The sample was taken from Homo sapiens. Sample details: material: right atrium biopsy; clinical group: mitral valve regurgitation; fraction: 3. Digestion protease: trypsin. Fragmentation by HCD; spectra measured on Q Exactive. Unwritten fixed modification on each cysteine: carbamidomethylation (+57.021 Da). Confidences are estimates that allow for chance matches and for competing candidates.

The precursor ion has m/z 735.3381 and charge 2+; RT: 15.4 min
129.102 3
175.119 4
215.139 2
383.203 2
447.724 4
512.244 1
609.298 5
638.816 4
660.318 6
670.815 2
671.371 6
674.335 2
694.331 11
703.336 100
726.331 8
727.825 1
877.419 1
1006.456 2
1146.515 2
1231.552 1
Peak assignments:
  175.119 y1 +R
  512.244 y4 +YSS
  609.298 y5 +P
  383.203 y6++ +R
  447.724 y7++ +E
  670.815 y11++
  877.419 y7-NH3
  1006.456 y8-NH3
  638.816 y11-CH4SO++
  1231.552 b11-CH4SO
  215.139 a2
  703.336 parent-CH4SO++
  726.331 parent-H2O++
Matches:
#1 ELGM(+15.99)EERPYSSR: 0.99
Mods: oxidation on M4
Elemental formula: C60H96N18O23S
Theoretical neutral mass: 1468.6616 Da
Precursor mass error: +0.0 ppm
Residues whose order the peaks leave open: L2-E5, Y9-S11